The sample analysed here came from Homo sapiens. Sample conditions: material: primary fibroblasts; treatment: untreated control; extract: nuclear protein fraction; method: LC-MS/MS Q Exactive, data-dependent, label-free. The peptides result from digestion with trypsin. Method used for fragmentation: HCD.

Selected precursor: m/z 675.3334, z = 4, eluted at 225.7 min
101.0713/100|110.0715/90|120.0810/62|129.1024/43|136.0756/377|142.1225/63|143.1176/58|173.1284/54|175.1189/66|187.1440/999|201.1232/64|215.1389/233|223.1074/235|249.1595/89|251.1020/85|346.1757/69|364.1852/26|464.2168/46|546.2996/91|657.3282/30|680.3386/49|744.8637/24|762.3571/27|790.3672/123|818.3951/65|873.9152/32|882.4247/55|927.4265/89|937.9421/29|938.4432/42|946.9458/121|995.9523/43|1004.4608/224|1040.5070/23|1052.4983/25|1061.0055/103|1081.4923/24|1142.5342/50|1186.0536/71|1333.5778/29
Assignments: 175.1189 = y1, 546.2996 = y5, 790.3672 = y7, 927.4265 = y8, 464.2168 = y8++, 1040.5070 = y9, 680.3386 = y11++, 744.8637 = y12++, 818.3951 = y13++, 882.4247 = y14++, 946.9458 = y15++, 1004.4608 = y16++, 1061.0055 = y17++, 1142.5342 = y18++, 1186.0536 = y19++, 215.1389 = b2, 657.3282 = y6-H2O, 873.9152 = y14-NH3++, 937.9421 = y15-H2O++, 995.9523 = y16-NH3++, 1052.4983 = y17-NH3++, 187.1440 = a2, 173.1284 = int IS-CO, 201.1232 = int IS, 223.1074 = int SY-CO, 251.1020 = int SY, 346.1757 = int ISY-H2O, 364.1852 = int ISY, 101.0713 = imm Q, 110.0715 = imm H, 120.0810 = imm F, 136.0756 = imm Y, 938.4432 = y15-H2O++ isotope
Candidate peptides:
- TIISYIDEQFERYLHDESGLNR (0.99)
Chemical formula: C119H180N32O40
Theoretical neutral mass: 2697.3035 Da
Error: +0.4 ppm
Explained intensity: 92%
Bond coverage: 15 of 21
Protein match: Septin-2 (SEPTIN2, Q15019)
Location: 117-138
Taxon: Homo sapiens
Neutral mass: 2697.304 Da
Order taken from the database: T1-I2, R12-Y13, D16-E17, S18-N21